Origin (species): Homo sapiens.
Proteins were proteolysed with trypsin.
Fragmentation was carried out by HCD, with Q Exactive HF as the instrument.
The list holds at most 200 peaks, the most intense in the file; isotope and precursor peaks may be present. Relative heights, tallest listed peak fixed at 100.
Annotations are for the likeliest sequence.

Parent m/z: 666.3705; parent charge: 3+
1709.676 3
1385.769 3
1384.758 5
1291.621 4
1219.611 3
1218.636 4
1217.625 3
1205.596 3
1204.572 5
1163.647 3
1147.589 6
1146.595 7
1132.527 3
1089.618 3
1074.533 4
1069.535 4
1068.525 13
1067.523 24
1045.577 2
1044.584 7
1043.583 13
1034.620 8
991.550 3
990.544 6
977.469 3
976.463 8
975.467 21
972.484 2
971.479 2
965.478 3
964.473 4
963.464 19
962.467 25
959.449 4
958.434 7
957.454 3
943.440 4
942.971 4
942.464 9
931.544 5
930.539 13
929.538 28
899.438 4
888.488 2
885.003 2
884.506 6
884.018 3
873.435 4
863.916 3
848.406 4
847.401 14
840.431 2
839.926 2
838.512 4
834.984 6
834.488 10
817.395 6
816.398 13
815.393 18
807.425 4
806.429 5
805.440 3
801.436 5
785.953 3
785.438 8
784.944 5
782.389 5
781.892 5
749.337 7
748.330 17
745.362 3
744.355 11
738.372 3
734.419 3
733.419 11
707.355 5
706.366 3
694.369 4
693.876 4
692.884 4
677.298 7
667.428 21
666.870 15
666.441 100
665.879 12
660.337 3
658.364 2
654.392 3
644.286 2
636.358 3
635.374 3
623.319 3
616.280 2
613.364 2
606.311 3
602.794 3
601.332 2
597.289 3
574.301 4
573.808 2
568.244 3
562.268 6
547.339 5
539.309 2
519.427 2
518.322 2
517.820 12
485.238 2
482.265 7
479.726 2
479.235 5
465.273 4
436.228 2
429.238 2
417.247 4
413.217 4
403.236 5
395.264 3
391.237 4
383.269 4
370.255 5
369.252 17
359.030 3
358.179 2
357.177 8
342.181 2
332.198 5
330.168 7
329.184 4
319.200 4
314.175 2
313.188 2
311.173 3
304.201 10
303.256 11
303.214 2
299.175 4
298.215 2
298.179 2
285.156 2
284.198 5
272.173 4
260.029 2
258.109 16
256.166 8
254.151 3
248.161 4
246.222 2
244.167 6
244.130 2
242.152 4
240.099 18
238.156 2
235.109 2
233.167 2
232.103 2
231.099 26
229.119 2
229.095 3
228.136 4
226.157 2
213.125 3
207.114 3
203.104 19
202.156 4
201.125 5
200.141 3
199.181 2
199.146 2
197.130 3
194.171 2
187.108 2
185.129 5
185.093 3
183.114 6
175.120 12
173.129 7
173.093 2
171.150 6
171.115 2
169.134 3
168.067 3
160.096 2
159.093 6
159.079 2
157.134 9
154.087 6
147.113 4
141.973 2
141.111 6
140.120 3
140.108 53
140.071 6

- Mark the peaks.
  147.113 is y1, 391.237 is y3, 547.339 is y4, 733.419 is y5, 929.538 is y7, 465.273 is y7²⁺, 1043.583 is y8, 1384.758 is y11, 692.884 is y11²⁺, 784.944 is y12²⁺, 834.488 is y13²⁺, 884.018 is y14²⁺, 231.099 is b2, 330.168 is b3, 429.238 is b4, 613.364 is b5, 298.179 is b5-H2O²⁺, 203.104 is a2, 311.173 is NPV internal, 342.181 is NNL internal, 383.269 is VVK(prop) internal, 413.217 is K(prop)NN internal, 539.309 is PVWR internal, 159.093 is immonium W, 160.096 is immonium W iso1, 232.103 is b2 iso1, 734.419 is y5 iso1, 834.984 is y13²⁺ iso1, 930.539 is y7 iso1, 931.544 is y7 iso2, 1044.584 is y8 iso1, 1385.769 is y11 iso1

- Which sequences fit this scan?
  TEVVK(prop)NNLNPVWRPFK, 90%

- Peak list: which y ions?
  y1, y3, y4, y5, y7, y8, y11, y12, y13 and y14.

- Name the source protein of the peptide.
  Copine-3 (CPNE3, O75131), residues 180 to 195.

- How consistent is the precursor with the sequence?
  The calculated value is m/z 666.3704, and the resulting error is +0.1 ppm.

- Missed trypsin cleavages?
  Missed sites: 0.